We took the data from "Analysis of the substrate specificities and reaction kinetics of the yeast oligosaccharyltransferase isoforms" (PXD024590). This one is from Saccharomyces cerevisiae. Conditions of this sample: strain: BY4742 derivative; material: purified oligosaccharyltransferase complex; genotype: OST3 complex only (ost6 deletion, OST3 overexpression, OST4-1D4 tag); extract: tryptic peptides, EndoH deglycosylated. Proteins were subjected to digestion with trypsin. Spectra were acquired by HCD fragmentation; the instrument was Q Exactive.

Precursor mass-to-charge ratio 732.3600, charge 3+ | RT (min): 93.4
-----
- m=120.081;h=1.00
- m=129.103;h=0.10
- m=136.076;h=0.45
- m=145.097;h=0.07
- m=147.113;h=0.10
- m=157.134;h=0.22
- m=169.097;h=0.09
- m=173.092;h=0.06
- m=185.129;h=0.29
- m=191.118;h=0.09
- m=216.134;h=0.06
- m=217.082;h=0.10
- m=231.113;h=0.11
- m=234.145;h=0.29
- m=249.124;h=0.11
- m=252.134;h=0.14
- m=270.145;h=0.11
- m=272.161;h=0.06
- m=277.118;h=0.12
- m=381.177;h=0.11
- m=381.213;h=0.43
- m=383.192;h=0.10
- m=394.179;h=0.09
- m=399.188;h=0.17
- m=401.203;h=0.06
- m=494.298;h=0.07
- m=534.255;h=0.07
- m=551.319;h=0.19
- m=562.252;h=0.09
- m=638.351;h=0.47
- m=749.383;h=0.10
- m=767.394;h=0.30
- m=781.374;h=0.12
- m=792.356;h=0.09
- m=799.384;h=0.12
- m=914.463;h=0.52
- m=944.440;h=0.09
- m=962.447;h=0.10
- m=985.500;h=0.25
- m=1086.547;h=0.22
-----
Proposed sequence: IASEPATEYFTAFESGIFSK (near certain, 99%)
Monoisotopic mass: 2194.0470 Da
Explained intensity: 94%
Bond coverage: 15 of 19
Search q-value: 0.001
Precursor neutral mass: 2194.058 Da
Specificity: one end was not made by the enzyme
Residues the ladder does not order: I1-A2, P5-E8
Ions assigned: 120.081 [imm(F)], 129.103 [y1-H2O], 136.076 [imm(Y)], 145.097 [int(AT-CO)], 147.113 [y1], 157.134 [a2], 169.097 [int(PA)], 173.092 [int(AT)], 185.129 [b2], 216.134 [y2-H2O], 217.082 [int(SE)], 231.113 [int(FT-H2O)], 234.145 [y2], 249.124 [int(FT)], 252.134 [int(PAT-H2O)], 270.145 [int(PAT)], 272.161 [b3], 277.118 [int(FE)], 381.213 [y3], 383.192 [b4-H2O], 399.188 [int(EPAT)], 401.203 [b4], 494.298 [y4], 551.319 [y5], 562.252 [int(PATEY)], 638.351 [y6], 749.383 [y7-H2O], 767.394 [y7], 781.374 [b8-H2O], 799.384 [b8], 914.463 [y8], 944.440 [b9-H2O], 962.447 [b9], 985.500 [y9], 1086.547 [y10]